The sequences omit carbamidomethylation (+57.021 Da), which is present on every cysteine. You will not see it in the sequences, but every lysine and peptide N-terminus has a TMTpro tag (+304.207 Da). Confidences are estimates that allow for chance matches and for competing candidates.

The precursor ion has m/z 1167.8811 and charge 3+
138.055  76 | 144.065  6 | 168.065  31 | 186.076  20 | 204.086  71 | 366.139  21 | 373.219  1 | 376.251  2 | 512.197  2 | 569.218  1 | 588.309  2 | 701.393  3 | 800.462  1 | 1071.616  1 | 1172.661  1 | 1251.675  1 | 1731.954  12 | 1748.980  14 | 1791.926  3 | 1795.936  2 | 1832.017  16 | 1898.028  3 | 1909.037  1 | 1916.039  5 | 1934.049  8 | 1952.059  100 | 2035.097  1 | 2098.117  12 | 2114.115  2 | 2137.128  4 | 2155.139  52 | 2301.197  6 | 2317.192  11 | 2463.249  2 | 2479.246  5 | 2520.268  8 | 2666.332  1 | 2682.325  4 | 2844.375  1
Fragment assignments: 373.219 -> y3 +PTR; 588.309 -> y5 +TN; 701.393 -> y6 +I; 800.462 -> y7 +V; 1071.616 -> y10 +GTL; 1172.661 -> y11 +T; 376.251 -> b1 +A; 138.055 -> HexNAc fragment; 144.065 -> HexNAc fragment; 168.065 -> HexNAc-2H2O; 186.076 -> HexNAc-H2O; 204.086 -> HexNAc; 366.139 -> HexHexNAc; 512.197 -> HexHexNAcFuc; 1748.980 -> Y0; 1952.059 -> Y1; 2098.117 -> Y1+Fuc; 2155.139 -> Y2; 2301.197 -> Y2+Fuc; 2317.192 -> Y3; 2479.246 -> Y4
Top hit: ANSTGTLVITNPTR carrying about 1753 Da of N-glycan of unsettled composition [90%]
Precursor neutral mass: 3500.621 Da

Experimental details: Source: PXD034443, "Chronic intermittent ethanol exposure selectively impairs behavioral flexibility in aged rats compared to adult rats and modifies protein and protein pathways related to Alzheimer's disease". This one is from Rattus norvegicus. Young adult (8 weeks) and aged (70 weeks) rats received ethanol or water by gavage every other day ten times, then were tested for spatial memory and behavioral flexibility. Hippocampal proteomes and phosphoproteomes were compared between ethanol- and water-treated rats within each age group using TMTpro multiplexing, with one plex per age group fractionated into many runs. Experimental condition: material: hippocampus; time: aged (70 weeks old at start); tmt mix: ethanol gavage and water gavage rats; fraction: 23. Peptides were generated by digestion with trypsin. Mass spectrometer used: Q Exactive HF.